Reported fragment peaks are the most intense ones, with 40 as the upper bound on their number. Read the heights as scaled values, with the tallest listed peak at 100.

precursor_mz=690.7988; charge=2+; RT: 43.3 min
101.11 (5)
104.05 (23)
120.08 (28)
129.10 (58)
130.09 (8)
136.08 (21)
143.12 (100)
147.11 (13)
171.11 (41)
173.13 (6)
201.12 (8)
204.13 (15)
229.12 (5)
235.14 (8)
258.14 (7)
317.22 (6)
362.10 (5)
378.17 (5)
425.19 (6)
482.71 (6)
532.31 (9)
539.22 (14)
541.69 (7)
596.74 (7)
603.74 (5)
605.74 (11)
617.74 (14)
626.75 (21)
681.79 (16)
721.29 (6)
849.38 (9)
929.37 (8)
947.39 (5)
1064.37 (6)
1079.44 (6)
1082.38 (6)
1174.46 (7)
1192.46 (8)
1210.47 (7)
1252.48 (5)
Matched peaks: no assignments
Likeliest peptide: no reliable match
Precursor neutral mass: 1379.583 Da

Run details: Sample source (organism): Homo sapiens. The study characterises the protein composition of HDL particles isolated from plasma of non-diabetic hemodialysis patients and compares it with HDL from healthy potential kidney donors. Label-free quantification identifies HDL proteins that are more or less abundant in hemodialysis patients. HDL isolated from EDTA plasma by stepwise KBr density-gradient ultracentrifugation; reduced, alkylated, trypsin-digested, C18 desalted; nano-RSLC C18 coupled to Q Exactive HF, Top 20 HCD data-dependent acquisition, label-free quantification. Conditions of this sample: material: HDL from plasma; clinical group: healthy control (potential kidney donor). For digestion, trypsin was used.